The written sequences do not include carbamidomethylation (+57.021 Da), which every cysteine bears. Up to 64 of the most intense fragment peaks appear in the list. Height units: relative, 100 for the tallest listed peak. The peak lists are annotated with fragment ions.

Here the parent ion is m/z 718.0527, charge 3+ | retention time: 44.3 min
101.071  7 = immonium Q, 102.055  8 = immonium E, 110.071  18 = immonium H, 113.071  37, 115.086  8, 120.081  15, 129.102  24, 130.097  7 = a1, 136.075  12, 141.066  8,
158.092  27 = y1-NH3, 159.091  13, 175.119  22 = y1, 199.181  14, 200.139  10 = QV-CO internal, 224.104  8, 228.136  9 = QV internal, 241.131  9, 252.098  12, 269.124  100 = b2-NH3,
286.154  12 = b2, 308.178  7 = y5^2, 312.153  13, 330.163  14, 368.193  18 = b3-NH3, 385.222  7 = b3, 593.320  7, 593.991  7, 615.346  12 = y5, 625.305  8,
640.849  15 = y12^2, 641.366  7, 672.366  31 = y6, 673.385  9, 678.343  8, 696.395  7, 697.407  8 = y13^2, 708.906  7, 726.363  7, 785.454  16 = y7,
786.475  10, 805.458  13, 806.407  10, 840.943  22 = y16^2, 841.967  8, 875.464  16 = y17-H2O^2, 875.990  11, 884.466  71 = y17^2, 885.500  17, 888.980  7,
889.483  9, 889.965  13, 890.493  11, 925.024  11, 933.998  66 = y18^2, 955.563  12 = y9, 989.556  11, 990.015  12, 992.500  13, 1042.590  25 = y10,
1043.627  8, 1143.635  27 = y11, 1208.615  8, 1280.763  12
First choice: R[Deamidated]QVSASELHTSGILGPETLR [0.95]
PTMs: citrullination on R1
Molecular formula: C91H154N28O32
Intensity explained: 57%
Bonds covered: 12 of 19
Order not shown by the fragments: R1-Q2, A5-E7, G12-I13, P16-L19

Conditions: In terms of species, the sample is from Homo sapiens. Protease for the digest: trypsin. Peptides were fragmented with HCD.